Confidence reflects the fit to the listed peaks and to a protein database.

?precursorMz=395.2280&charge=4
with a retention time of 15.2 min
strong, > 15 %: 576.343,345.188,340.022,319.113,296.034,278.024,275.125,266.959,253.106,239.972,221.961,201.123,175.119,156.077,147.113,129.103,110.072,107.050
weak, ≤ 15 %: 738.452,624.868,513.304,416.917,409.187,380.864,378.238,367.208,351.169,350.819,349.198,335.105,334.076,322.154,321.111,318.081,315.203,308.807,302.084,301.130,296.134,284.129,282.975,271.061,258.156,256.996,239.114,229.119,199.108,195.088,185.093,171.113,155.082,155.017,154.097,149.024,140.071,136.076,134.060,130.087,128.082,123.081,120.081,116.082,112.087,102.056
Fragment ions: y(1) +K = 147.113, y(3) +PA = 315.203, y(5) +PT = 513.304, y(7) +PK = 738.452, y(11)^2+ = 576.343, y(12)^2+ +P = 624.868, y(12)^3+ = 416.917, b(2) +VE = 229.119, y(1)-H2O = 129.103, y(1)-NH3 = 130.087, a(2) = 201.123, imm E = 102.056
Suggested sequence: VETPPSTKPKPTPAK (confidence 0.90)
Modifications: none
Calculated monoisotopic mass: 1576.8825 Da
Precursor mass error: +0.3 ppm
Explained intensity: 17%
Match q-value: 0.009
Neutral mass: 1576.883 Da
Stretches of unproven order: V1-E2, P5-K8, P9-K10, P11-T12, P13-A14

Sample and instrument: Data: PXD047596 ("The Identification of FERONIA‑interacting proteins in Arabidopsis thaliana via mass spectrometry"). Taxon: Arabidopsis thaliana. The proteins underwent trypsin digestion. The mass spectrometer used was Q Exactive HF-X, with HCD as the fragmentation method.